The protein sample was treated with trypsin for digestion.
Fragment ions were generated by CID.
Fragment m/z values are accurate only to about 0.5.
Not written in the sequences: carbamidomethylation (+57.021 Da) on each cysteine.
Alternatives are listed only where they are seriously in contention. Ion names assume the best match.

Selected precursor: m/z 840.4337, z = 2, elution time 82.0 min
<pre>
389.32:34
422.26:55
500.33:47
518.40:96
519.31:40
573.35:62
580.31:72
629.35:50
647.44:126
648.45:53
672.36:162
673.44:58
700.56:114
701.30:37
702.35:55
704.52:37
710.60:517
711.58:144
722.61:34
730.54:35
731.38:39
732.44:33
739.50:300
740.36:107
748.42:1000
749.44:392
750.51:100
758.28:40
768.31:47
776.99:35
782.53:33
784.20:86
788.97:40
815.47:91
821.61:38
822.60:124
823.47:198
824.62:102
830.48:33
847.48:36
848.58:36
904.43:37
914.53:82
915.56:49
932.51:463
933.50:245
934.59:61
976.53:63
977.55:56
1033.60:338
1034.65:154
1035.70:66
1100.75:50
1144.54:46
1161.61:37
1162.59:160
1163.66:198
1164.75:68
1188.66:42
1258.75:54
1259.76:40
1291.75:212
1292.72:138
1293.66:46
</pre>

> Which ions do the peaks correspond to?
y3: 422.26
y5: 580.31
y7: 748.42
y8: 847.48
y9: 976.53
y10: 1033.60
y11: 1162.59
y12: 1291.75
y13^2: 710.60
y14^2: 784.20
b3: 389.32
b4: 518.40
b5: 647.44
b6: 704.52
b8: 932.51
b10: 1100.75
b12: 1258.75
y7-H2O: 730.54
y7-NH3: 731.38
y8-NH3: 830.48
y11-H2O: 1144.54
b4-H2O: 500.33
b5-H2O: 629.35
b7-H2O: 815.47
b8-H2O: 914.53
b4 M+1: 519.31
b5 M+1: 648.45
y7 M+1: 749.44
b8 M+1: 933.50
y10 M+1: 1034.65
b12 M+1: 1259.76
y12 M+1: 1292.72

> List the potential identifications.
LFKEEGEVPASAFQK (very strong)

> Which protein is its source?
Caveolae-associated protein 3 (CAVIN3, Q969G5), residues 126 to 140.

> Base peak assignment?
For m/z 748.42, the assignment is y7: the last 7 residues (PASAFQK), charge 1+.

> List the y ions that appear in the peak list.
y3, y5, y7, y8, y9, y10, y11, y12, y13 and y14.